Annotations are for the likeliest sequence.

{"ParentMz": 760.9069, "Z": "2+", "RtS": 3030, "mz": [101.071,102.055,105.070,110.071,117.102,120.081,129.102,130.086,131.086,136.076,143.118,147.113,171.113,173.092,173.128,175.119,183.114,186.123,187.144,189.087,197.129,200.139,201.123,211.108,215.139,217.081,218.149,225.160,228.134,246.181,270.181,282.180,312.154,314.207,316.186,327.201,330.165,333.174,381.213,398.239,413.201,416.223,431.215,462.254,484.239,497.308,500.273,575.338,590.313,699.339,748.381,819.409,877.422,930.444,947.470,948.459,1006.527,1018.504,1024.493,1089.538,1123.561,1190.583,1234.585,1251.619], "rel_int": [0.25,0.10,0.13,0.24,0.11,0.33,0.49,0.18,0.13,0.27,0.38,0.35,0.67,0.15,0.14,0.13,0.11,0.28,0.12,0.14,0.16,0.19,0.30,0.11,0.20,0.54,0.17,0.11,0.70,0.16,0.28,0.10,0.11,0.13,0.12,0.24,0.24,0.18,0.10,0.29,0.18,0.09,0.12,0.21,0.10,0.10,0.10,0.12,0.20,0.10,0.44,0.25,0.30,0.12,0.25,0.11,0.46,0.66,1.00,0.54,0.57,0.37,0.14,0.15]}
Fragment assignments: {"147.113": "y1 +K", "218.149": "y2 +A", "333.174": "y3 +D", "590.313": "y6 +SGI", "748.381": "y8 +GT", "877.422": "y9 +E", "1024.493": "y10 +F", "1123.561": "y11 +V", "1251.619": "y12 +Q", "171.113": "b2 +AV", "270.181": "b3 +V", "398.239": "b4 +Q", "497.308": "b5 +V", "129.102": "y1-H2O", "130.086": "y1-NH3", "200.139": "y2-H2O", "201.123": "y2-NH3", "1234.585": "y12-NH3", "381.213": "b4-NH3", "143.118": "a2", "189.087": "TS internal", "228.134": "VQ internal", "327.201": "VVQ internal", "101.071": "imm(Q)", "102.055": "imm(E)", "120.081": "imm(F)"}
Proposed peptides:
1) AVVQVFEGTSGIDAK: very likely, 85%
2) something unlisted: long shot, 15%
Mass error: +7.2 ppm
Share of listed intensity explained: 52%
Stretches of unproven order: A1-V2, G8-T9, S10-I12

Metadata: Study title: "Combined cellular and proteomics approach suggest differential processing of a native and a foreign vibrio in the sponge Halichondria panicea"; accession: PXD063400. Conditions of this sample: organism: Halichondria panicea; material: dissociated sponge cells. Peptides were produced with trypsin as the protease. MS2 spectra: HCD, acquired on Q Exactive Plus.